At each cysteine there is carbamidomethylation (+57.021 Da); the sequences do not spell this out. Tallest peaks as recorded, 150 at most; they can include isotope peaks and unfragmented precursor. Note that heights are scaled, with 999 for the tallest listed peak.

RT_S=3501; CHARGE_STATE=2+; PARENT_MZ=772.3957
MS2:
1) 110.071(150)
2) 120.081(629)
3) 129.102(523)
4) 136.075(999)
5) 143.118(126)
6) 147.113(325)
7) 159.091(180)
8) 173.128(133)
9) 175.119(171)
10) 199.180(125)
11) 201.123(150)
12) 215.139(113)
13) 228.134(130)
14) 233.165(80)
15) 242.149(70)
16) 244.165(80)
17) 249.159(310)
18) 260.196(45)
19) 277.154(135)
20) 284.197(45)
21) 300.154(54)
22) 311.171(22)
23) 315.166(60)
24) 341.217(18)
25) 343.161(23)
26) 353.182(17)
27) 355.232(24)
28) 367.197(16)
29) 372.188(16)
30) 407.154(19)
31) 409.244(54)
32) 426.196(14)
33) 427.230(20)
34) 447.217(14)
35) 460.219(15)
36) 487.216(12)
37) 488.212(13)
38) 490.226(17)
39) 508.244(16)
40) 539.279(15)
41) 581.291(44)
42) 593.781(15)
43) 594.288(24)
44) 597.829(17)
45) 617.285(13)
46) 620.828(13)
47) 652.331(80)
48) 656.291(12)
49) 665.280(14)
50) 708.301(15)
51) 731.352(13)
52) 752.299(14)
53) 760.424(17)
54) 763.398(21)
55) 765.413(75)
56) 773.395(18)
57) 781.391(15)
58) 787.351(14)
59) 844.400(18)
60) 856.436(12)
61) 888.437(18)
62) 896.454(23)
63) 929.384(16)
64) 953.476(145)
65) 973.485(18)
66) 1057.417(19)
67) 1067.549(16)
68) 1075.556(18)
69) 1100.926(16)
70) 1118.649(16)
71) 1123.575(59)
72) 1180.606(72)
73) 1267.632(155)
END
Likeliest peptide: IYSGGLGMLAGDYVK
Probability correct: 0.99
Modifications: none
Monoisotopic mass: 1542.7752 Da
Explained intensity: 55%
Bond coverage: 10 of 14
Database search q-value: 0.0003
Observed mass: 1542.777 Da
Peak assignments:
- y1, 147.113
- y3, 409.244
- y5, 581.291
- y6, 652.331
- y7, 765.413
- y8, 896.454
- y9, 953.476
- y11, 1123.575
- y12, 1180.606
- y13, 1267.632
- b2, 277.154
- y1-18, 129.102
- b5-18, 460.219
- a2, 249.159
- GGL internal, 228.134
- LAG internal, 242.149
- SGGL internal, 315.166
- AGDY internal, 407.154
- Imm-Y, 136.075

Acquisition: The protease used was trypsin. Instrument of acquisition: Q Exactive HF.